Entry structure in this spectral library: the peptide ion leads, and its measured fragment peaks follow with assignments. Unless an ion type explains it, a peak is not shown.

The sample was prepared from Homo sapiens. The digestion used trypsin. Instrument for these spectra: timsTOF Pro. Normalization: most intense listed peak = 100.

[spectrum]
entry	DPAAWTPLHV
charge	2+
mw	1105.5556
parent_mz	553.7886
#Product m/z;RelativeIntensity;assignment
213.0910;6;b2
251.1492;5;LH internal
255.1457;21;y2
256.1309;5;a3
266.1150;15;b3-H2O
284.1264;52;b3
348.2029;17;PLH internal
355.1644;20;b4
359.1724;8;AWT internal
368.2303;17;y3
447.2716;11;y4-H2O
449.2546;12;TPLH internal
456.2220;5;AWTP internal
465.2816;100;y4
541.2416;10;b5
566.3315;43;y5
642.2961;5;b6
734.4038;34;y6-H2O
752.4090;35;y6
805.4360;8;y7-H2O
823.4501;45;y7
876.4689;6;y8-H2O
894.4855;35;y8
Estimated probability: 0.99